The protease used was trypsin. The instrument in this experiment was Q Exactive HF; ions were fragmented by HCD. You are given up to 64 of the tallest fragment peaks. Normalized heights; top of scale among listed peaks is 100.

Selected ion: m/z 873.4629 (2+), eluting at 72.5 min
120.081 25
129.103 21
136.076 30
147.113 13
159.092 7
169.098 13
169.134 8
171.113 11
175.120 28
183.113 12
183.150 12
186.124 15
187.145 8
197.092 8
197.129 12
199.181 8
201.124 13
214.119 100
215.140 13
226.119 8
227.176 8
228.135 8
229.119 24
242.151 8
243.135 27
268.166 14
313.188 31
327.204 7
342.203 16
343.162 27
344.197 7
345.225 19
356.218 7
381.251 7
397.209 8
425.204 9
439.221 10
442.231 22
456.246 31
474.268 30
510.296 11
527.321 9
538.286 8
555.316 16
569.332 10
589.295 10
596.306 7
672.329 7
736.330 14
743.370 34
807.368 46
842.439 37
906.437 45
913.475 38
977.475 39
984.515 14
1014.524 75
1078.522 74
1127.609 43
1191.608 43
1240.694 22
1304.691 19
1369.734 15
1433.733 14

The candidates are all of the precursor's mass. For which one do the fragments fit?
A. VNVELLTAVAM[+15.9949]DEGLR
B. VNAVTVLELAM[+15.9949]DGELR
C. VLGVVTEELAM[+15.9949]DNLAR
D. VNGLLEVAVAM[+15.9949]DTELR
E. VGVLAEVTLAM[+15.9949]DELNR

Candidate A: VNVELLTAVAM[+15.9949]DEGLR. How many b and y ions does each candidate match? 17 for A, 6 for B, 1 for C, 2 for D and 5 for E.

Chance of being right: 99%
Identified fragments: 175.120 is y(1) | 345.225 is y(3) | 474.268 is y(4) | 589.295 is y(5) | 736.330 is y(6) | 807.368 is y(7) | 906.437 is y(8) | 977.475 is y(9) | 1078.522 is y(10) | 1191.608 is y(11) | 596.306 is y(11)^2 | 1304.691 is y(12) | 1433.733 is y(13) | 214.119 is b(2) | 313.188 is b(3) | 442.231 is b(4) | 555.316 is b(5) | 672.329 is y(6)-CH4SO | 743.370 is y(7)-CH4SO | 842.439 is y(8)-CH4SO | 913.475 is y(9)-CH4SO | 1014.524 is y(10)-CH4SO | 1127.609 is y(11)-CH4SO | 1240.694 is y(12)-CH4SO | 1369.734 is y(13)-CH4SO | 197.092 is b(2)-NH3 | 425.204 is b(4)-NH3 | 538.286 is b(5)-NH3 | 186.124 is a(2) | 527.321 is a(5) | 171.113 is internal-AV | 187.145 is internal-LT-CO | 197.129 is internal-LT-H2O | 199.181 is internal-LL-CO | 201.124 is internal-VE-CO | 215.140 is internal-LT | 227.176 is internal-LL | 229.119 is internal-VE | 242.151 is internal-AVA | 243.135 is internal-EL | 342.203 is internal-VEL | 343.162 is internal-NVE | 356.218 is internal-ELL | 456.246 is internal-NVEL